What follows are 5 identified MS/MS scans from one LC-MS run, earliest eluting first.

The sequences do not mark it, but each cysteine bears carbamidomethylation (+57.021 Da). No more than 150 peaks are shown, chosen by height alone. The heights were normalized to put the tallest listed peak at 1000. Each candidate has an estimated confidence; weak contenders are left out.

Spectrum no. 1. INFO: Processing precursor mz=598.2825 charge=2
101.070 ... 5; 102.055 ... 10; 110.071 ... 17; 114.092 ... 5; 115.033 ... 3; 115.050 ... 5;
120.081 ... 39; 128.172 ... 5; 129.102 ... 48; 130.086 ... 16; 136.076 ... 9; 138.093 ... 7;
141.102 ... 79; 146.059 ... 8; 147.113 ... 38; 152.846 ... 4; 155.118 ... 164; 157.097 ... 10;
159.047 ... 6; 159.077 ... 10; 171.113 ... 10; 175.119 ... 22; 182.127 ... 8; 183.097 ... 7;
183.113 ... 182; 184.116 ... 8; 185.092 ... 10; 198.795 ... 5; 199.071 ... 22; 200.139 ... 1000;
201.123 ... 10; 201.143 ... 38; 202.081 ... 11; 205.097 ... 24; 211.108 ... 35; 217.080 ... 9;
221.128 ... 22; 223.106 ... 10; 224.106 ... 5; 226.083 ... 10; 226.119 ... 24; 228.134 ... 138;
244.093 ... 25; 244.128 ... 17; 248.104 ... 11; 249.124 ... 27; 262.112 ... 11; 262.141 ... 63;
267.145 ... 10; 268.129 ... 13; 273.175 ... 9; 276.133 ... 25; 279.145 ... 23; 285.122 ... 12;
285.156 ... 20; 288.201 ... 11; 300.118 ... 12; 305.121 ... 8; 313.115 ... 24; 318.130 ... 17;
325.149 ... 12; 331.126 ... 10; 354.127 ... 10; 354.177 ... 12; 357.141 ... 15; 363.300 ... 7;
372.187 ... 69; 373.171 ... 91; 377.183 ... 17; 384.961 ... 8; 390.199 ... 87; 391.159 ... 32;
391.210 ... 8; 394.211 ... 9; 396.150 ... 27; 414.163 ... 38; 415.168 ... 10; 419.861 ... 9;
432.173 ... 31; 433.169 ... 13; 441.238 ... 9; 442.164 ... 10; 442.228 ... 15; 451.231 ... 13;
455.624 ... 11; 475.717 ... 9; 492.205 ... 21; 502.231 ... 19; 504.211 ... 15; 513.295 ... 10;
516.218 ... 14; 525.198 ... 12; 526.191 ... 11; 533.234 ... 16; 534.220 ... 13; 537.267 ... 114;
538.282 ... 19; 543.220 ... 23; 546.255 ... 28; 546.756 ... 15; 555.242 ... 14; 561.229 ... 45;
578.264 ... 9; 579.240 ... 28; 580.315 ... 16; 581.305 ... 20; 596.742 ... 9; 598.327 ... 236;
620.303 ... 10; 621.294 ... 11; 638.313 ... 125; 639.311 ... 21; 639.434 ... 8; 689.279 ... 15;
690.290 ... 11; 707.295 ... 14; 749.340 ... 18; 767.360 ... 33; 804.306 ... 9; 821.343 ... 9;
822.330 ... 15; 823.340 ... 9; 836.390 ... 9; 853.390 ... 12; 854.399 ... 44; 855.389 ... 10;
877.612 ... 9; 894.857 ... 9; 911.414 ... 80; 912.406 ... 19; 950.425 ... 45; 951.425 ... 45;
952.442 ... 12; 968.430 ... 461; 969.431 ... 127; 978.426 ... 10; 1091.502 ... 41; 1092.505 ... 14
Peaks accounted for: y1 +K 147.11, y2 +D 262.14, y3 +Q 390.20, y4 +F 537.27, y5 +T 638.31, y6 +E 767.36, y7 +S 854.40, y8 +G 911.41, y9 +G 968.43, b2 +NI 228.13, b3 +G 285.16, y1-H2O 129.10, y1-NH3 130.09, y2-H2O 244.13, y3-H2O 372.19, y3-NH3 373.17, y5-H2O 620.30, y5-NH3 621.29, y6-H2O 749.34, y7-H2O 836.39, y9-H2O 950.43, y9-H2O(2+) 475.72, b2-NH3 211.11, b3-H2O 267.15, b3-NH3 268.13, b4-NH3 325.15, a2 200.14, internal-GG 115.05, internal-IG 171.11, internal-GGS 202.08, internal-TF-CO 221.13, internal-QD 244.09, internal-TF 249.12, internal-FQ 276.13, internal-SET-H2O 300.12, internal-SET 318.13, internal-GGSE 331.13, internal-TFQ 377.18, internal-FQD 391.16, imm. Q 101.07, imm. E 102.06, imm. F 120.08, a2+i 201.14, y5+i 639.31, y9-H2O+i 951.43, y9+i 969.43
Proposed peptide: NIGGSETFQDK
P(correct): 0.99
Other contenders: -
Calculated monoisotopic mass: 1194.5517 Da; Bond coverage: 9 of 10

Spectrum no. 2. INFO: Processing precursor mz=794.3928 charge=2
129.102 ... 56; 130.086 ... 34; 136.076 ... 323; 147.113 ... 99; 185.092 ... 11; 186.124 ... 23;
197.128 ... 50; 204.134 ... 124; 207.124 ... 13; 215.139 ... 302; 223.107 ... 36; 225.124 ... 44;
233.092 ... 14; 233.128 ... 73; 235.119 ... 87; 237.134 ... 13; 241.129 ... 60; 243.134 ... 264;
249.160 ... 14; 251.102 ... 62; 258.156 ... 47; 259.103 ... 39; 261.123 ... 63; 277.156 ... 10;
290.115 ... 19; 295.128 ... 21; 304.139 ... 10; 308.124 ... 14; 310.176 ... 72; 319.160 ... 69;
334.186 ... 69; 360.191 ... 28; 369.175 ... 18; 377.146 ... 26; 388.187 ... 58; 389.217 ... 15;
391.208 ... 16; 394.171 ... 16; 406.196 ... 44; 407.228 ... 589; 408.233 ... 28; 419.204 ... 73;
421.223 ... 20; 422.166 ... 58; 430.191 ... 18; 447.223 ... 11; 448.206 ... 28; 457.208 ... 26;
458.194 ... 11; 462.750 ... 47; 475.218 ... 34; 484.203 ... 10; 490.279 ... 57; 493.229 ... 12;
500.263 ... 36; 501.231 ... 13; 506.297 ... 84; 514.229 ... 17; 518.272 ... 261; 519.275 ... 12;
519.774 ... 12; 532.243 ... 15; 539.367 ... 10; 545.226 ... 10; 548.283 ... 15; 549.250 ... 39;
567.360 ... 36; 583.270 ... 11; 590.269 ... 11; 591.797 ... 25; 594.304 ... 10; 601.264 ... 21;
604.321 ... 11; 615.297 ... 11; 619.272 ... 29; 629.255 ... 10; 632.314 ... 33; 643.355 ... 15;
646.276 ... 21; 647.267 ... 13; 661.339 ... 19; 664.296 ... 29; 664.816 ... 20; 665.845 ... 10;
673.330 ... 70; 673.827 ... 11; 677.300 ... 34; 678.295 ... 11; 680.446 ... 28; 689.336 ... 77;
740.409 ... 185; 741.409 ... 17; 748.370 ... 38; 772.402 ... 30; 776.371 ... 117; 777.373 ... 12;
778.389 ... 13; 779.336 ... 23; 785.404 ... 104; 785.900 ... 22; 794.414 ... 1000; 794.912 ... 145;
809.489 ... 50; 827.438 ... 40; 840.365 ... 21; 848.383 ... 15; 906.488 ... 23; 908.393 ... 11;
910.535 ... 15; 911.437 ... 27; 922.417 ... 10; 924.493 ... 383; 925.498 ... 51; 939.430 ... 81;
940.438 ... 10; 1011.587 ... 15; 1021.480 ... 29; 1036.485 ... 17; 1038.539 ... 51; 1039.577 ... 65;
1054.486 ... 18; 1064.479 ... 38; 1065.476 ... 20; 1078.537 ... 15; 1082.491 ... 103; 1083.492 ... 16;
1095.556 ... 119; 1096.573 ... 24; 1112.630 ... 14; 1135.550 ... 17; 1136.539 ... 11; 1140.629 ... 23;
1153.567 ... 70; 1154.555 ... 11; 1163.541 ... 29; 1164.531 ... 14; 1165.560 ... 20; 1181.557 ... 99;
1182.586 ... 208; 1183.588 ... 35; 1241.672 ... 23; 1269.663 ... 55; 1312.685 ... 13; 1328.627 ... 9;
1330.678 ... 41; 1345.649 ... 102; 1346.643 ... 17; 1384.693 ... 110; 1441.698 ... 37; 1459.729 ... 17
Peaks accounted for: y1 +K 147.11, y2 +Y 310.18, y3 +P 407.23, y4 +V 506.30, y5 +H 643.36, y6 +P 740.41, y7 +S 827.44, y8 +P 924.49, y8(2+) 462.75, y9 +N 1038.54, y10 +G 1095.56, y10(2+) 548.28, y11 +S 1182.59, y11(2+) 591.80, y12 +Y 1345.65, y12(2+) 673.33, b2 +EL 243.13, b3 +Y 406.20, b4 +S 493.23, b6 +GN 664.30, b8 +PS 848.38, b10 +PH 1082.49, b11 +V 1181.56, y1-H2O 129.10, y1-NH3 130.09, y3-H2O 389.22, y8-H2O 906.49, y10-NH3 1078.54, y11-NH3 1165.56, y12-NH3 1328.63, y12-NH3(2+) 664.82, b2-H2O 225.12, b3-H2O 388.19, b4-H2O 475.22, b5-H2O 532.24, b6-H2O 646.28, b6-NH3 647.27, b10-H2O 1064.48, b11-H2O 1163.54, b11-NH3 1164.53, a2 215.14, a11 1153.57, internal-PS 185.09, internal-VP 197.13, internal-PH-CO 207.12, internal-YS-CO 223.11, internal-YS-H2O 233.09, internal-PY-CO 233.13, internal-PH 235.12, internal-HV 237.13, internal-LY-CO 249.16, internal-YS 251.10, internal-SGN 259.10, internal-PY 261.12, internal-LY 277.16, internal-YSG-H2O 290.12, internal-YSG 308.12, internal-PHV 334.19, internal-VPY 360.19, internal-PSPH 419.20, internal-YSGN 422.17, internal-PSPHV 518.27, internal-PHVPY 594.30, imm. Y 136.08, y3+i 408.23, internal-PSPHV+i 519.28, y12(2+)+i 673.83, y6+i 741.41, y8+i 925.50, b10-H2O+i 1065.48, b10+i 1083.49, y11+i 1183.59, y12+i 1346.64
Proposed peptide: ELYSGNPSPHVPYK
P(correct): 0.99
Other contenders: -
Calculated monoisotopic mass: 1586.7729 Da; Bond coverage: 12 of 13

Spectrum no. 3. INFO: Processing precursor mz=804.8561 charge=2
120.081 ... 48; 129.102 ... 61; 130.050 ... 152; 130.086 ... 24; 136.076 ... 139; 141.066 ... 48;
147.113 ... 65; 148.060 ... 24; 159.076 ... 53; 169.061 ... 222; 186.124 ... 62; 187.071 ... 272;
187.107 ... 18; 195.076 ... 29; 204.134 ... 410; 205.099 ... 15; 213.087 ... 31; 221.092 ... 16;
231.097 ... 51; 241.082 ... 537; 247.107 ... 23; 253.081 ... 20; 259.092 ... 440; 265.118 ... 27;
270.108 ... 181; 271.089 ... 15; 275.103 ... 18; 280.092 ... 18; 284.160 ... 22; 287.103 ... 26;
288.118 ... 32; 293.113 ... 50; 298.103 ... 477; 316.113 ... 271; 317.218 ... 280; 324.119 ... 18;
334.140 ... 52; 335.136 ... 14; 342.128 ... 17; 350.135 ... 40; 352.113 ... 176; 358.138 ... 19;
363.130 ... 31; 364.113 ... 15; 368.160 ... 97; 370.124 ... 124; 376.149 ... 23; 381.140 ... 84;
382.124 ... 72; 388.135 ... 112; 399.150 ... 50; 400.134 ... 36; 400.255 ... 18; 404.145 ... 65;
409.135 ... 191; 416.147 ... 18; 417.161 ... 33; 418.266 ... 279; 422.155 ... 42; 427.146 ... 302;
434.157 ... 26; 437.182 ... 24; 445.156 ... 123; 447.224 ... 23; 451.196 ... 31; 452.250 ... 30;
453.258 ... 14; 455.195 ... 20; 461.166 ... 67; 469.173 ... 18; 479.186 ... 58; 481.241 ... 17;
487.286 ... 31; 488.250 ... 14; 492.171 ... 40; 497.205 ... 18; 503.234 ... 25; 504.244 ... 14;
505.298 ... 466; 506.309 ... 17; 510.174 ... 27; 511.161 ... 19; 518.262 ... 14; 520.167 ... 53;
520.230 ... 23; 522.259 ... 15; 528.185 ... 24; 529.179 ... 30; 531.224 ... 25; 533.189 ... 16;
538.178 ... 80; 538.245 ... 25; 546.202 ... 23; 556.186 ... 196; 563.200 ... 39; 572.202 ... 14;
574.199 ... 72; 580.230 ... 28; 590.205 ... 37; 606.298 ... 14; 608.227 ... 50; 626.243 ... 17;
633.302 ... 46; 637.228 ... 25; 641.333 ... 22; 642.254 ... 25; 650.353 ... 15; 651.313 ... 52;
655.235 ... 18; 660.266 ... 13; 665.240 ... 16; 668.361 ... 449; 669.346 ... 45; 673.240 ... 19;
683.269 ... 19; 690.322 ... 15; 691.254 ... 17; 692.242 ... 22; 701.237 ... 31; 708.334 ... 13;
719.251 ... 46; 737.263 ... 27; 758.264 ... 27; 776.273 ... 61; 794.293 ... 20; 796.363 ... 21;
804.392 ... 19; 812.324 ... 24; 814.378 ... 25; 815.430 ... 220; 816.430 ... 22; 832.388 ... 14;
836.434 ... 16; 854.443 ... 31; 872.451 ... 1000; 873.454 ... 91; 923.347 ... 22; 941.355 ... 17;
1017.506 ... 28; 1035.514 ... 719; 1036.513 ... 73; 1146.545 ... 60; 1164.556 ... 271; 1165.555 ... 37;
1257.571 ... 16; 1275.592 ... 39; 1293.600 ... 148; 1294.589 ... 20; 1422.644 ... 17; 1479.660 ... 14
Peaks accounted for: y1 +K 147.11, y2 +G 204.13, y3 +L 317.22, y4 +T 418.27, y5 +S 505.30, y6 +Y 668.36, y7 +F 815.43, y8 +G 872.45, y9 +Y 1035.51, y9(2+) 518.26, y10 +E 1164.56, y11 +E 1293.60, y12 +E 1422.64, y13 +G 1479.66, b2 +EG 187.07, b3 +E 316.11, b4 +E 445.16, b5 +E 574.20, b6 +Y 737.26, b8 +GF 941.36, y1-H2O 129.10, y1-NH3 130.09, y2-H2O 186.12, y2-NH3 187.11, y4-H2O 400.26, y5-H2O 487.29, y6-H2O 650.35, y8-H2O 854.44, y9-H2O 1017.51, y10-H2O 1146.55, y11-H2O 1275.59, b2-H2O 169.06, b3-H2O 298.10, b4-H2O 427.15, b5-H2O 556.19, b6-H2O 719.25, b7-H2O 776.27, b8-H2O 923.35, a2 159.08, a3 288.12, a4 417.16, a5 546.20, internal-GF 205.10, internal-YG 221.09, internal-EE-CO 231.10, internal-EE-H2O 241.08, internal-EE 259.09, internal-EY-CO 265.12, internal-EY-H2O 275.10, internal-EY 293.11, internal-EYG 350.14, internal-YGF 368.16, internal-EEE-H2O 370.12, internal-EEE 388.14, internal-EEY-H2O 404.15, internal-EEY 422.16, internal-GFYS 455.20, internal-EYGF 497.21, internal-YGFY 531.22, imm. F 120.08, imm. Y 136.08, y7+i 816.43, y8+i 873.45, y9+i 1036.51, y10+i 1165.56
Proposed peptide: EGEEEYGFYSTLGK
P(correct): 0.99
Other contenders: -
Calculated monoisotopic mass: 1607.6991 Da; Bond coverage: 13 of 13

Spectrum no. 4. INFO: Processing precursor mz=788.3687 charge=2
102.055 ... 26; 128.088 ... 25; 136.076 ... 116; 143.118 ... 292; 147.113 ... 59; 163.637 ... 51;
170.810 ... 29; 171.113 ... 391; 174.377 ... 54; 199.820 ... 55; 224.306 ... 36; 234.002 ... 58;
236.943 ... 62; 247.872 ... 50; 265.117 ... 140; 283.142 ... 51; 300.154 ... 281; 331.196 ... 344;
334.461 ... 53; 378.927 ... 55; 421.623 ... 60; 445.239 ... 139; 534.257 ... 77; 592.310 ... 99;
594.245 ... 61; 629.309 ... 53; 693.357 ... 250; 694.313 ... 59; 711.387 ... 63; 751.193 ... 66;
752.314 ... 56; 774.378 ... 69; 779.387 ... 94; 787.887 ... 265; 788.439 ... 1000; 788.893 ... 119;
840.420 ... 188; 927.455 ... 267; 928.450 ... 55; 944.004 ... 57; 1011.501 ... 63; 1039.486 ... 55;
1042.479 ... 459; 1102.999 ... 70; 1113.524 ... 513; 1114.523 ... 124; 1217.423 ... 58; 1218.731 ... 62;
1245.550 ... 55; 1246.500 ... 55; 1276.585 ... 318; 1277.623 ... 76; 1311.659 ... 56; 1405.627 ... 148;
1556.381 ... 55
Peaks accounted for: y1 +K 147.11, y3 +PS 331.20, y4 +N 445.24, y5 +F 592.31, y6 +T 693.36, y7 +F 840.42, y8 +S 927.46, y9 +D 1042.48, y10 +A 1113.52, y11 +Y 1276.59, y12 +E 1405.63, b2 +GI 171.11, b3 +E 300.15, b5 +YA 534.26, b11 1245.55, y12-H2O(2+) 694.31, a2 143.12, imm. E 102.06, imm. Y 136.08, y10+i 1114.52
Proposed peptide: GIEYADSFTFNPSK
P(correct): 0.99
Other contenders: -
Calculated monoisotopic mass: 1574.7253 Da; Bond coverage: 11 of 13

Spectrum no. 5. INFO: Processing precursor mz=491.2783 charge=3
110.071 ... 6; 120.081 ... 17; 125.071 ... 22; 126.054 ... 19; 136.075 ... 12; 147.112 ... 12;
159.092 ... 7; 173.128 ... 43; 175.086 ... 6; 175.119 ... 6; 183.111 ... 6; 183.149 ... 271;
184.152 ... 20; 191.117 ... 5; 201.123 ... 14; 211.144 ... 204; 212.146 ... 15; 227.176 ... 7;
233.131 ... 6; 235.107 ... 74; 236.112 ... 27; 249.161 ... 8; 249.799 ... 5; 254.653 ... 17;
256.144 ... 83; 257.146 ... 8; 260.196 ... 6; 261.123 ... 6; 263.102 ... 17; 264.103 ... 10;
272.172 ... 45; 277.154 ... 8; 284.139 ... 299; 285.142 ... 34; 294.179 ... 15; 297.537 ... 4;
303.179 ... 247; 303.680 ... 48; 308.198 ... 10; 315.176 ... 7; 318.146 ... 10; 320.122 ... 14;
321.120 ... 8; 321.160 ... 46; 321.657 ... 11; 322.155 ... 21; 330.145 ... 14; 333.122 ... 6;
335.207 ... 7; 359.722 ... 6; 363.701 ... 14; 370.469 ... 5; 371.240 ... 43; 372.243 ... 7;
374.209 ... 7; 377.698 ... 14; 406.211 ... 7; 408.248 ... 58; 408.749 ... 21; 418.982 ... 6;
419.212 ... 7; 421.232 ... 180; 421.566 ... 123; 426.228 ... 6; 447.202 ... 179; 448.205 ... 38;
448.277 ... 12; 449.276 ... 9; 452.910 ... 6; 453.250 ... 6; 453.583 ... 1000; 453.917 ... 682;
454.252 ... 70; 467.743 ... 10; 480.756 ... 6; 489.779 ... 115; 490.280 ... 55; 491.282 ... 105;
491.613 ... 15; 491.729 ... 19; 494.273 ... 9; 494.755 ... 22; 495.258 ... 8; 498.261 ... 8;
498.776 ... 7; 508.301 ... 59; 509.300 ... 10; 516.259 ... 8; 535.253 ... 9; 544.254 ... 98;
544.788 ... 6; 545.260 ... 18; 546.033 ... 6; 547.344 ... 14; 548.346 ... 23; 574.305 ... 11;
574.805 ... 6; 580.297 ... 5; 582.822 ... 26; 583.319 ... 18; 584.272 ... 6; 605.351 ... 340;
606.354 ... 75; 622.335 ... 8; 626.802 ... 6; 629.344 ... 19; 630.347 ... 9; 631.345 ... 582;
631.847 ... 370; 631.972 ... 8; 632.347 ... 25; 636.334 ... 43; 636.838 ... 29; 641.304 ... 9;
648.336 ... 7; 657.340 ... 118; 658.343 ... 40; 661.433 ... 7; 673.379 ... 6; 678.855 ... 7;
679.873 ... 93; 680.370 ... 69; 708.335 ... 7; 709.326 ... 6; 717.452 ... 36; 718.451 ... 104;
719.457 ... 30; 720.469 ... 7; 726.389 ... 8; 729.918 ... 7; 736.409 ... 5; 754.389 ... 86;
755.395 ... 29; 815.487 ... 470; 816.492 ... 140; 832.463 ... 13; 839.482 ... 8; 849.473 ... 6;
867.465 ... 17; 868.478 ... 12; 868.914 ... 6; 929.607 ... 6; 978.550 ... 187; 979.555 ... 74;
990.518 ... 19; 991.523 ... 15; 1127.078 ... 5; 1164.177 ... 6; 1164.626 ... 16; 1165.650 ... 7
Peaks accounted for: y1 +R 175.12, y2 +P 272.17, y3 +V 371.24, y4 +H 508.30, y4(2+) 254.65, y5 +P 605.35, y5(2+) 303.18, y6(2+) +I 359.72, y7 +P 815.49, y7(2+) 408.25, y8 +Y 978.55, y9 +W 1164.63, y9(2+) 582.82, y10(2+) +P 631.35, y10(3+) 421.23, y11(2+) +P 679.87, y11(3+) 453.58, b2 +LP 211.14, b3 +P 308.20, b4 +W 494.27, b5 +Y 657.34, b6 +P 754.39, y9-NH3(2+) 574.31, b7-H2O 849.47, a2 183.15, a5 629.34, prec(3+) 491.28, prec(2+) 736.41, internal-PW-CO 256.14, internal-YP 261.12, internal-PW 284.14, internal-YPI 374.21, internal-PWY 447.20, internal-PPWY 544.25, internal-PPWYP 641.30, imm. H 110.07, imm. Y 136.08, imm. W 159.09, a2+i 184.15, b2+i 212.15, internal-PW-CO+i 257.15, internal-PW+i 285.14, y5(2+)+i 303.68, y3+i 372.24, y7(2+)+i 408.75, y10(3+)+i 421.57, internal-PWY+i 448.21, y11(3+)+i 453.92, y11(3+)+2i 454.25, prec(3+)+i 491.61, y4+i 509.30, internal-PPWY+i 545.26, y9-NH3(2+)+i 574.81, y9(2+)+i 583.32, y5+i 606.35, a5+i 630.35, y10(2+)+i 631.85, y10(2+)+2i 632.35, b5+i 658.34, y11(2+)+i 680.37, b6+i 755.40, y7+i 816.49, y8+i 979.56
Proposed peptide: LPPWYPIPHVPR
P(correct): 0.99
Other contenders: -
Calculated monoisotopic mass: 1470.8136 Da; Bond coverage: 11 of 11

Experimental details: Sample details: run type: standard. Ion dissociation was performed by HCD. The sample consists of synthetic peptides.